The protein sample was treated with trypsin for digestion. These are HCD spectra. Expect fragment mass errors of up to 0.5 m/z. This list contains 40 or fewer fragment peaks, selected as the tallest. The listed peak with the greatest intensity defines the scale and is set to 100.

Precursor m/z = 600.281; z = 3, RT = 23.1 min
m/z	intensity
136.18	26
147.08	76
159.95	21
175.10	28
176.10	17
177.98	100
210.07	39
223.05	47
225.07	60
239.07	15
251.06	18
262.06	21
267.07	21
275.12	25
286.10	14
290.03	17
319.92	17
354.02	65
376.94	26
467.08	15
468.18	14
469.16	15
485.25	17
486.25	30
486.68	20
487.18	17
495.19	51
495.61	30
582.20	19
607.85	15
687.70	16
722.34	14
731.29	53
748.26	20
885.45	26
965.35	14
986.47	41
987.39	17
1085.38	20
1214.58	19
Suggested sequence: SSYSC(+57.02)EVTHEGSTVKK
Confidence: 0.99
Modifications: carbamidomethylation on C5
Intensity explained: 34%
Backbone bonds with an ion: 9 of 15
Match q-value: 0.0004
Residues whose order the peaks leave open: E6-V7, E10-V14
Marked peaks:
ion	m/z
y1	147.08
y13^2+	731.29
y9	986.47
b2	175.10
y8	885.45
y2	275.12
y7	748.26
y11	1214.58
b10-H2O^2+ or b10-NH3^2+	582.20
y9 M+1	987.39
y9-NH3^2+ or y9-H2O^2+	485.25
y12^2+	687.70
y11^2+	607.85
y13-H2O^2+	722.34